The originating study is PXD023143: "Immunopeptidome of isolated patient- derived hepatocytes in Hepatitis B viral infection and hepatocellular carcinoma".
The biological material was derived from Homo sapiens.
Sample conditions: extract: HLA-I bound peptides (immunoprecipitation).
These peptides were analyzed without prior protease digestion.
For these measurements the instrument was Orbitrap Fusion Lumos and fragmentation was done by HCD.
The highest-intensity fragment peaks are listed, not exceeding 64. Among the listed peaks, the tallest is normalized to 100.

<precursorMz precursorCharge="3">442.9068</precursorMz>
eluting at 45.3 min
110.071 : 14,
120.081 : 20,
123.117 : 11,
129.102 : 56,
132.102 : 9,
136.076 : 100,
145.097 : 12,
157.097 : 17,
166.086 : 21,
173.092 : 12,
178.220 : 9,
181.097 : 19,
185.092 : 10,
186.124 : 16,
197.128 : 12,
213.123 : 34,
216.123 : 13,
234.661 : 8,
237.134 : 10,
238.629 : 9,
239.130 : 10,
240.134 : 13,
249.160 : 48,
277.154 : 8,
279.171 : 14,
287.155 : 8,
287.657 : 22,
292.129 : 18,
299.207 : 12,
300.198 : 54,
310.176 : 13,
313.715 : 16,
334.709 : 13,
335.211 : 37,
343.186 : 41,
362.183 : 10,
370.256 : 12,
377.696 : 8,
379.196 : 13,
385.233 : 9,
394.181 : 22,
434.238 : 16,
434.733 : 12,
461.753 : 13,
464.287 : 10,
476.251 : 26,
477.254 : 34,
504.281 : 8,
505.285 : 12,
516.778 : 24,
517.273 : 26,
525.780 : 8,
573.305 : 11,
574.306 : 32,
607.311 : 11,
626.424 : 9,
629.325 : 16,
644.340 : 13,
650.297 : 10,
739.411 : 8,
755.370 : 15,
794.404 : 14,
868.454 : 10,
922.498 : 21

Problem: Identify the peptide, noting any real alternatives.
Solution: LYQKDSQGKLF, probability 0.99

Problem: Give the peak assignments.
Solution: 120.081 Imm-F, 136.076 Imm-Y, 166.086 y1, 249.160 a2, 277.154 b2, 279.171 y2, 299.207 internal GKL, 461.753 y8²⁺, 464.287 y4, 516.778 y9-H2O²⁺, 517.273 y9-NH3²⁺, 525.780 y9²⁺, 607.311 y10²⁺, 794.404 y7, 922.498 y8

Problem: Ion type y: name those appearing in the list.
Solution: y1, y2, y4, y7, y8, y9 and y10.

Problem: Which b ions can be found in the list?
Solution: b2.

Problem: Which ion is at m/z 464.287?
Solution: The ion at m/z 464.287 is y4, corresponding to the last 4 residues (GKLF), charge 1+.

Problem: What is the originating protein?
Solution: Fructose-bisphosphate aldolase B (ALDOB, P05062), residues 84 to 94.